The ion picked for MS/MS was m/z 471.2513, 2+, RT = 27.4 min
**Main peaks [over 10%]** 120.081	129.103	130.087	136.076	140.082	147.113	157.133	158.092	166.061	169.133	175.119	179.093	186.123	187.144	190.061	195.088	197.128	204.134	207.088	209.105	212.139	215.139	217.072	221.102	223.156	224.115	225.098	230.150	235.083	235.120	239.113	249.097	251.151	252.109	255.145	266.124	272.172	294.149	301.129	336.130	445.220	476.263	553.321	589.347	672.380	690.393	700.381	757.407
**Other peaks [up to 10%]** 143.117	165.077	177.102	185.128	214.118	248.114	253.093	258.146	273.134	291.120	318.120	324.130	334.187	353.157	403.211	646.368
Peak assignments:
Imm-F 120.081
y1-NH3 158.092
y1 175.119
TL-CO internal 187.144
TL-H2O internal 197.128
TL internal 215.139
HT-H2O internal 221.102
a2 224.115
b2-NH3 235.083
HT internal 239.113
b2 252.109
y2-NH3 255.145
y2 272.172
b3-NH3 336.130
b3 353.157
y4 476.263
y5 589.347
y6-H2O 672.380
y6 690.393
Peptide: NHTLGFPR [0.99]
Modified residues: none
Molecular formula: C42H64N14O11
Precursor error: +0.2 ppm
From protein: 5-methyltetrahydropteroyltriglutamate--homocysteine methyltransferase (metE, B4EWC2)
Protein's organism: Proteus mirabilis

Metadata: The study covers Candida albicans and Proteus mirabilis HI4320. The study asks why coinfection of enterocytes with Candida albicans and Proteus mirabilis causes more host cell damage than either microbe alone. For proteomics, P. mirabilis was grown in plain cell culture medium (KBM) or in Candida-conditioned KBM (CCM) for 5 h. Bacterial pellets (proteome) and supernatants (secretome) were analysed to compare hemolysin HpmA abundance. Sample details: strain: HI4320; medium: KBM cell culture medium; treatment: none (unconditioned medium); time: 5 h. Proteins were subjected to digestion with trypsin. MS instrument: Q Exactive HF.